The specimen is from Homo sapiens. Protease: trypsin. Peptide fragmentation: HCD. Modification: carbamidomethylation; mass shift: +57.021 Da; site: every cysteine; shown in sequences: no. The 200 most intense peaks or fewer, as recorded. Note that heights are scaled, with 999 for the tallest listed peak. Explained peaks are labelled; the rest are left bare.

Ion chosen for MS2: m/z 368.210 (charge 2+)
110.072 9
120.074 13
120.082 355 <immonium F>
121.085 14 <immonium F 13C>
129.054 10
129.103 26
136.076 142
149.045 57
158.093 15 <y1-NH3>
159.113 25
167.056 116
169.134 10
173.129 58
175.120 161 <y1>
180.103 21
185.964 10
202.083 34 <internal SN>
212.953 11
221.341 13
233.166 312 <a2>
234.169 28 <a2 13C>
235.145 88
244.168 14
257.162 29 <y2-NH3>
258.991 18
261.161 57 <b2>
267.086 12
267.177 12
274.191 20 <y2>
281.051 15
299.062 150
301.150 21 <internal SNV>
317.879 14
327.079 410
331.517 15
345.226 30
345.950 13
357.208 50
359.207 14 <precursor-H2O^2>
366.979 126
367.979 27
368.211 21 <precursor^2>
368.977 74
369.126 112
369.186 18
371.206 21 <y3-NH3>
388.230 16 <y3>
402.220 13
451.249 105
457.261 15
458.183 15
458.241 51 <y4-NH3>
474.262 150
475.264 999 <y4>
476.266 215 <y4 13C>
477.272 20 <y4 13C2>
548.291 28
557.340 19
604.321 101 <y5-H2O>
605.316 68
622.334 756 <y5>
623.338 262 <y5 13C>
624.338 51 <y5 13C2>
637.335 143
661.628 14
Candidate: IFSNVR
P(correct): 80%
Alternative assignments: LFSNVR, probability 10%
Neutral mass: 734.405 Da